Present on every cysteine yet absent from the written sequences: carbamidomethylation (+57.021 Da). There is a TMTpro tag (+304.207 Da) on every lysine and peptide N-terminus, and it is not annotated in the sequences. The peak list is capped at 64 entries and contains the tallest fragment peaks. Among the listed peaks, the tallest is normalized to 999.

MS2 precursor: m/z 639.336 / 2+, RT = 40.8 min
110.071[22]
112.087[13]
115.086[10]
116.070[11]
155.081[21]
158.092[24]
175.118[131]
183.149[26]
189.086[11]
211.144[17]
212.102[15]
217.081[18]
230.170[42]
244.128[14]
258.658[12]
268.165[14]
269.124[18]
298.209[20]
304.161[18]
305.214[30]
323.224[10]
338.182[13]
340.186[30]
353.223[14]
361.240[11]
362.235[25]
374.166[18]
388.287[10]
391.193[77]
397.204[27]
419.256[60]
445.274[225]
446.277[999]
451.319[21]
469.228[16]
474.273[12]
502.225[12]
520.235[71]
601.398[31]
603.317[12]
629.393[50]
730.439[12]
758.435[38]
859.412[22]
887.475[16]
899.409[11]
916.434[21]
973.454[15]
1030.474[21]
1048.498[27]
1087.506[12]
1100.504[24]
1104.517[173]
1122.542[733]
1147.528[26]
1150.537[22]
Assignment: GGPLEESER
Conf.: near certain, 99%
Formula: C47[13C]7H89N13[15N]2O20 | Calculated mass: 1276.6584 Da | Explained intensity: 20% | Backbone bonds with an ion: 7 of 8 | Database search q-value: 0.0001 | From protein: Coiled-coil domain-containing protein 9 (Ccdc9, Q8VC31) | Species: Mus musculus | Neutral mass: 1276.657 Da | Order not shown by the fragments: P3-L4
Peak assignments:
imm. R-17	112.09
y1-17	158.09
y1	175.12
y2	304.16
intact tag	305.21
b1	362.24
y3-17	374.17
y3	391.19
b2	419.26
y4-18	502.23
y4	520.24
a4	601.40
b4	629.39
a5	730.44
b5	758.44
y7	859.41
b6	887.48
y8-17	899.41
y8	916.43

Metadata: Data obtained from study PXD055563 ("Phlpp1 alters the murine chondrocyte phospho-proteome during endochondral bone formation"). Sample species: Mus musculus. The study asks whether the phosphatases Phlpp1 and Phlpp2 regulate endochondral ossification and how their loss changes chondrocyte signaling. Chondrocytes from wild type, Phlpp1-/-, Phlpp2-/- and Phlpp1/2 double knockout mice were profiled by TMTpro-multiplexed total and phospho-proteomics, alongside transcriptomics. The sample: material: chondrocytes; extract: total protein (unenriched); fraction: 11. The protease used was trypsin. Recorded on Orbitrap Fusion Lumos.